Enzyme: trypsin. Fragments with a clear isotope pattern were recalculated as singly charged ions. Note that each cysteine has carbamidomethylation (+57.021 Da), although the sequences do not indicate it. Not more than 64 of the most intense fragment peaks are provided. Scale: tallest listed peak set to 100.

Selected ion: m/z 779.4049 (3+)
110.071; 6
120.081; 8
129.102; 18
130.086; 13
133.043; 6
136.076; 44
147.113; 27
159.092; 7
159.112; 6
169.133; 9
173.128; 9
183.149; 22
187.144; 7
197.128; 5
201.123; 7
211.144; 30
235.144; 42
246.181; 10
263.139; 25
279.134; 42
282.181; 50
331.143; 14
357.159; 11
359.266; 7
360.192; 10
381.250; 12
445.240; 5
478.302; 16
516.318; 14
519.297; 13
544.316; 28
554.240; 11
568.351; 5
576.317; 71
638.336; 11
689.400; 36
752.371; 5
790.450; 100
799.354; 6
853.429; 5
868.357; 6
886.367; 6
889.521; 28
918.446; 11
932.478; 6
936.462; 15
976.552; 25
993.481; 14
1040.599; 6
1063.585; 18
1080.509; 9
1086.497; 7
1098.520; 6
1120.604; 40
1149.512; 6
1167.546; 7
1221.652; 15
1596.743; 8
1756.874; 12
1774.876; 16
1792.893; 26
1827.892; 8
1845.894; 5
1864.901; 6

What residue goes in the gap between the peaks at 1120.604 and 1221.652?
The gap equals 101.048 and corresponds to threonine (T), which has a residue mass of 101.048.

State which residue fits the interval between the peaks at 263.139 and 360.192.
A residue mass of 97.053, that of proline (P), matches the observed gap of 97.053.

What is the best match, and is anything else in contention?
VYPLAPVCGGTTGSSVTLGCLVK, 0.99

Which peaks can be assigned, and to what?
790.450	y7
576.317	y5
282.181	int PLA
136.076	Imm-Y
235.144	a2
1120.604	y11
689.400	y6
211.144	int PL
889.521	y8
544.316	b5
147.113	y1
1792.893	y18
263.139	b2
976.552	y9
183.149	int PL-CO
1063.585	y10
129.102	y1-H2O
1774.876	y18-H2O
478.302	int PLAPV
1221.652	y12
331.143	int LGC
516.318	a5
519.297	y4
130.086	y1-NH3
381.250	int LAPV
357.159	int PVC
638.336	int PLAPVC
246.181	y2
360.192	b3
169.133	int PV-CO
173.128	int VT-CO
201.123	int VT
359.266	y3
133.043	Imm-C(cam)
932.478	y19²⁺
197.128	int PV